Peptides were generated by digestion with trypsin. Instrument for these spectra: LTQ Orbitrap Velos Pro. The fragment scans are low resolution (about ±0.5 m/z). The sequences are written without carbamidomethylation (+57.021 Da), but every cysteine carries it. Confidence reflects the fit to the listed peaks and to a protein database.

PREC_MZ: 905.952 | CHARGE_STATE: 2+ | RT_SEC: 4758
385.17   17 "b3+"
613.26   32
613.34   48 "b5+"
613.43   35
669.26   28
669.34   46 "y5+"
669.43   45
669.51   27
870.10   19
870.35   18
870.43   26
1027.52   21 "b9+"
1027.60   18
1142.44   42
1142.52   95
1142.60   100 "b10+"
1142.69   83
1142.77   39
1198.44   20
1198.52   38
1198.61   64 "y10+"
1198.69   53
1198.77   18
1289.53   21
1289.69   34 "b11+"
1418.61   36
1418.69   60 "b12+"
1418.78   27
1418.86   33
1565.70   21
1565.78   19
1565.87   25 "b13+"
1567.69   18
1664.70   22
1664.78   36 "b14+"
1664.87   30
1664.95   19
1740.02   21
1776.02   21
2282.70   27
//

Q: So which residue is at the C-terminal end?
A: Residue: lysine (K).

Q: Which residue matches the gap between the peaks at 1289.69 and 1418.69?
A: The match is glutamate (E): gap 129.00, residue mass 129.04.

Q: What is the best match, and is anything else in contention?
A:
1. RLDLDTNQADFEFVK (0.99)

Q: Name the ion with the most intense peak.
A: The signal at m/z 1142.60 is annotated b10+: the first 10 residues (RLDLDTNQAD), charge 1+.

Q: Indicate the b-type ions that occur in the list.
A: b3, b5, b9, b10, b11, b12, b13 and b14.